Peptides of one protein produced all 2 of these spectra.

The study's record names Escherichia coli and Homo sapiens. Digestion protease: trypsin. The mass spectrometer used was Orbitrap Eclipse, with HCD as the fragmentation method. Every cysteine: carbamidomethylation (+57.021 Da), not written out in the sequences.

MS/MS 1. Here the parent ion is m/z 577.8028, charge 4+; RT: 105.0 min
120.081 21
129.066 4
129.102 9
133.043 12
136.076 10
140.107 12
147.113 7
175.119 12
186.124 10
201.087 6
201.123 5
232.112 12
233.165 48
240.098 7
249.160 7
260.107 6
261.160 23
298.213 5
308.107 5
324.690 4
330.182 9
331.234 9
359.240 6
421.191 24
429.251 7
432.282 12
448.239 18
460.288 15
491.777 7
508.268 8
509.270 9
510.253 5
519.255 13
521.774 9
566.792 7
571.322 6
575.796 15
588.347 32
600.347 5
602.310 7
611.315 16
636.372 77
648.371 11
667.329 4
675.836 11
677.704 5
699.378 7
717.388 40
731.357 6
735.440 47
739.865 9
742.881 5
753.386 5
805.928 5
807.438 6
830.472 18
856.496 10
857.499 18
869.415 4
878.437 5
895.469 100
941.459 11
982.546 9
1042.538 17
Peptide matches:
1. QKHSQAVEELAEQLEQTK(prop)R (probable)
Fragment matches:
120.081 → b2-H2O++
175.119 → y1+
359.240 → y2+
460.288 → y3+
510.253 → b9-H2O++
519.255 → b9++
566.792 → b10-H2O++
571.322 → y4-NH3+
575.796 → b10++
588.347 → y4+
602.310 → b11-H2O++
611.315 → b11++
667.329 → b12-NH3++
675.836 → b12++
699.378 → y5-H2O+
717.388 → y5+
731.357 → b13-NH3++
739.865 → b13++
805.928 → y13-H2O++
830.472 → y6+

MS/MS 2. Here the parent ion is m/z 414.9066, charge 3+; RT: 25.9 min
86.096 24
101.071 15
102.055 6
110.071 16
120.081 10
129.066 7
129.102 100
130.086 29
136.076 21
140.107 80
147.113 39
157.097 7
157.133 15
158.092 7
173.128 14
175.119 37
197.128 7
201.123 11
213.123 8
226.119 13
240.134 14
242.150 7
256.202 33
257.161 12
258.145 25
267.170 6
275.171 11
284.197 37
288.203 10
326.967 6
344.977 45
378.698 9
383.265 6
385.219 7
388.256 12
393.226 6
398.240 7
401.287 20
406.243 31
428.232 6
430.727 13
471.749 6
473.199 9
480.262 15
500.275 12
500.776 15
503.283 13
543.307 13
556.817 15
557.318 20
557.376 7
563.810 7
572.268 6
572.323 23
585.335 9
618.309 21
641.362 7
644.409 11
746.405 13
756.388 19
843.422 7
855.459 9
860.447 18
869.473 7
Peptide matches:
1. VK(prop)VNKDDIQK (probable)
Fragment matches:
86.096 → imm L/I
101.071 → imm Q
129.102 → y1-H2O+
130.086 → y1-NH3+
147.113 → y1+
256.202 → a2+
257.161 → y2-H2O+
258.145 → y2-NH3+
267.170 → b2-NH3+
275.171 → y2+
284.197 → b2+
383.265 → b3+
388.256 → y3+
398.240 → internal-K(prop)VN
428.232 → b7++
430.727 → y7++
471.749 → y8-NH3++
473.199 → internal-NKDD
480.262 → y8++
503.283 → y4+
563.810 → y9-NH3++
572.323 → y9++
618.309 → y5+
746.405 → y6+
843.422 → y7-NH3+
855.459 → b7+
860.447 → y7+

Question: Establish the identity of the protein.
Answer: Myosin-9 (MYH9, P35579, Homo sapiens).